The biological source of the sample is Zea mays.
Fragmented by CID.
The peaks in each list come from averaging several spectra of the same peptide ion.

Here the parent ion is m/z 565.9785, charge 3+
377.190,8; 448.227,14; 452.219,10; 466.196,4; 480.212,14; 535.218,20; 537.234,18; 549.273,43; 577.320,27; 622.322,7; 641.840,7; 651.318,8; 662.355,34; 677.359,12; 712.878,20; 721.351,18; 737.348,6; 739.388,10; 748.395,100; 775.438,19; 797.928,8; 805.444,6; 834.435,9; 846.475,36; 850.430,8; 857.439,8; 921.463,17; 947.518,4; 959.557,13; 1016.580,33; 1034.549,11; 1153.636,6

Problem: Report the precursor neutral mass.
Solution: 1694.914 Da, the result of (m/z minus 1.00728) times 3.

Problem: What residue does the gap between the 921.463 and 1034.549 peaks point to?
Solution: The residue mass of leucine or isoleucine (L/I) is 113.084, which matches the gap of 113.086.

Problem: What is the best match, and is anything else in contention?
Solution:
#1 TVAAAEHGIALLTAMAR	confident

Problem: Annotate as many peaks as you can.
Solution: 748.395 (y15++), 549.273 (y5), 846.475 (y8), 662.355 (y6), 1016.580 (y10), 577.320 (y11++), 712.878 (y14++), 775.438 (y7), 921.463 (b10), 448.227 (y4), 959.557 (y9), 677.359 (y13++), 1034.549 (b11), 739.388 (y15-H2O++), 377.190 (y3), 797.928 (y16++), 850.430 (b9), 641.840 (y12++), 1153.636 (y11), 737.348 (b8)

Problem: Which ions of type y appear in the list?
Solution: y3, y4, y5, y6, y7, y8, y9, y10, y11, y12, y13, y14, y15 and y16.

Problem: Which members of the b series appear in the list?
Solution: b8, b9, b10 and b11.

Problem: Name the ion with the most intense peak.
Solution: m/z 748.395: y15++, the last 15 residues (AAAEHGIALLTAMAR), charge 2+.